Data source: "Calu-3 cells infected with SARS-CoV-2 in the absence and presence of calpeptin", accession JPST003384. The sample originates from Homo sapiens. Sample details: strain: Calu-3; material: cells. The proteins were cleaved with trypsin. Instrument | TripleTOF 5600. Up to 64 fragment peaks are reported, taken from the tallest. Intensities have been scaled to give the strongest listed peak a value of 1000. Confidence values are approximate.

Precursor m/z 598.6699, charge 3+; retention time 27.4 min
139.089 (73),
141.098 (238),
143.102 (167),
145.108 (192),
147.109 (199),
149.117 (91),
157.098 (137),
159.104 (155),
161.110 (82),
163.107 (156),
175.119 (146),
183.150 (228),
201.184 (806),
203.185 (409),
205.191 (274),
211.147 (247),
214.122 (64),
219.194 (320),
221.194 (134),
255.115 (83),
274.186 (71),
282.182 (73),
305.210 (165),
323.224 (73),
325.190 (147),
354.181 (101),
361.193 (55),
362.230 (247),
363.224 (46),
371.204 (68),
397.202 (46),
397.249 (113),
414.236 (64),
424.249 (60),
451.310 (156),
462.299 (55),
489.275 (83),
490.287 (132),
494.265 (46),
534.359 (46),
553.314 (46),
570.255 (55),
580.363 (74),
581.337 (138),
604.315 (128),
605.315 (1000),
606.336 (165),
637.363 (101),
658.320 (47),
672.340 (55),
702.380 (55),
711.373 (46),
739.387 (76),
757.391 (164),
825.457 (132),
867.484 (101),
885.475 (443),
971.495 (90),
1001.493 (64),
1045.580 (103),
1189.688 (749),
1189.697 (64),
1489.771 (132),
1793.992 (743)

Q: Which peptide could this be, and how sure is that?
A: [iTRAQ8plex]-GQDPLADRGEK[iTRAQ8plex] (99%)

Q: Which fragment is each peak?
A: y1 451.310, y2 580.363, y4++ 397.249, y8 1189.688, b1 362.230, b2 490.287, b3 605.315, b4 702.380, b7 1001.493, b10++ 672.340, a2 462.299, prec 1793.992, DPLA internal 397.202, whole tag 305.210

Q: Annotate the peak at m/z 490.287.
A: For m/z 490.287, the assignment is b2: the first 2 residues (GQ), charge 1+.